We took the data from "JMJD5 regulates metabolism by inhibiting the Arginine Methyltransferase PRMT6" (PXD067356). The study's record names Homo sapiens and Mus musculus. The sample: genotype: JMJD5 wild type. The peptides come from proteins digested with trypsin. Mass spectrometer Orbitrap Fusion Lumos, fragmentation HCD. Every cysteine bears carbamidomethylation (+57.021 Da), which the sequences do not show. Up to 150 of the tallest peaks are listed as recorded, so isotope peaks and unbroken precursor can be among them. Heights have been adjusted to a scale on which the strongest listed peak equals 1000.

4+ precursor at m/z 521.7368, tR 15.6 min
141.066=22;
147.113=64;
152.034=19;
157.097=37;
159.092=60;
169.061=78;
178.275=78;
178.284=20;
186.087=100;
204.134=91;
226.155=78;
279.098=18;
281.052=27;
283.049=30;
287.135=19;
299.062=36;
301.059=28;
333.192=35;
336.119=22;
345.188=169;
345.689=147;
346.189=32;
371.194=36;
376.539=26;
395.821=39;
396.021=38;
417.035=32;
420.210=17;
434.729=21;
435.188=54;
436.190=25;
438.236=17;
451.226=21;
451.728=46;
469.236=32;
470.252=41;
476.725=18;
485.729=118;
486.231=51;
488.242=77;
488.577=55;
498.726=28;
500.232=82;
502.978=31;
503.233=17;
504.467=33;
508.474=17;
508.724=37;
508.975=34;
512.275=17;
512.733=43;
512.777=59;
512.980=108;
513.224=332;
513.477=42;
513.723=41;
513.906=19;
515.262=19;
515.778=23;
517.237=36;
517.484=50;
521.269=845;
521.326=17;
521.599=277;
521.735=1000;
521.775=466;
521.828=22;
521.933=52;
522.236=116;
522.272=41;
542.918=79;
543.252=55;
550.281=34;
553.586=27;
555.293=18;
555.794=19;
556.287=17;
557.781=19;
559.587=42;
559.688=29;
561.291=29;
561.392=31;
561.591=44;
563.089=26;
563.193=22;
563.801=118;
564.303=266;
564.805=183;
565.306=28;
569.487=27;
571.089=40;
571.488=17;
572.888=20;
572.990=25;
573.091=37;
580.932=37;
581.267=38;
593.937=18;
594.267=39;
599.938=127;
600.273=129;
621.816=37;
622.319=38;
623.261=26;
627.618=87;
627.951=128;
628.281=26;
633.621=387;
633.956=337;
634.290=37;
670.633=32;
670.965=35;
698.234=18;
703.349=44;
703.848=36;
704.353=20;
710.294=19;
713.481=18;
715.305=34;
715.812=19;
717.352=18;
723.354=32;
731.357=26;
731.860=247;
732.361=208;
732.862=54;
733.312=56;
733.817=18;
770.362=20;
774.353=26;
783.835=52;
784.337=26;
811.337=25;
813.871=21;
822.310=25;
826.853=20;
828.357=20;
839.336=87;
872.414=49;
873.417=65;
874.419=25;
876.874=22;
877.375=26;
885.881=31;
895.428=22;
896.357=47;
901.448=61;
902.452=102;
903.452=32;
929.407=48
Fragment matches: 147.113 [y(1)+ +K] | 333.192 [y(2)+ +W] | 470.252 [y(3)+ +H] | 371.194 [y(5)++ +RD] | 485.729 [y(8)++ +GGN(+0.98)] | 770.362 [y(14)++] | 513.906 [y(14)+++] | 813.871 [y(15)++ +S] | 542.918 [y(15)+++] | 580.932 [y(16)+++ +N] | 599.938 [y(17)+++ +G] | 633.621 [y(18)+++ +T] | 186.087 [b(2)+ +GQ] | 287.135 [b(3)+ +T] | 500.232 [b(11)++] | 476.725 [y(8)-H2O++] | 169.061 [b(2)-NH3+] | 828.357 [b(9)-NH3+] | 517.237 [prec-H2O++++] | 517.484 [prec-NH3++++] | 521.735 [prec++++] | 159.092 [imm W] | 486.231 [y(8)++ 13C] | 543.252 [y(15)+++ 13C] | 581.267 [y(16)+++ 13C] | 600.273 [y(17)+++ 13C] | 633.956 [y(18)+++ 13C] | 634.290 [y(18)+++ 13C2]
Peptide: GQTGNSSRGPGDGGN(+0.98)RDHWK (very likely) or GQTGNSSRGPGDGGNR(+0.98)DHWK (long shot)
These differ only in where the modification sits.
Molecular formula: C83H126N32O32 | Calculated mass: 2082.9216 Da | Precursor error: -1.7 ppm | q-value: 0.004 | Protein match: Eukaryotic translation initiation factor 4B (EIF4B, P23588) | Species: Homo sapiens | Measured neutral mass: 2082.918 Da